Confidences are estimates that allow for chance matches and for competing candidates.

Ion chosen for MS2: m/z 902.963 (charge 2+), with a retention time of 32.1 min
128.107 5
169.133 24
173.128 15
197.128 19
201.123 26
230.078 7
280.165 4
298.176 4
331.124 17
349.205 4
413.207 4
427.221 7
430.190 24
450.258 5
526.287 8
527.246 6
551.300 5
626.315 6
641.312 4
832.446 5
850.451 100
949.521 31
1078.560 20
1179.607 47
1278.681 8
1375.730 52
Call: VTNDPVTEVPTTTTTTK - high, 99%
Elemental formula: C76H129N19O31
Intensity explained: 97%
Cleavages seen: 10 of 16
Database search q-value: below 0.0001
Order taken from the database: V1-T2, N3-D4, P10-T12, T15-K17
Fragment ions:
ion	m/z
int PV-CO	169.13
a2	173.13
int PV	197.13
b2	201.12
int ND	230.08
int PVT-H2O	280.17
int PVT	298.18
int TND	331.12
y3	349.21
int PVTE	427.22
b4	430.19
y4	450.26
int PVTEV	526.29
b5	527.25
y5	551.30
b6	626.32
y8-H2O	832.45
y8	850.45
y9	949.52
y10	1078.56
y11	1179.61
y12	1278.68
y13	1375.73

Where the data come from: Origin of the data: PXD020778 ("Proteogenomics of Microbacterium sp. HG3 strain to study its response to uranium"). Sample species: Microbacterium sp. Proteins were digested with trypsin. The measurements were made on Q Exactive HF.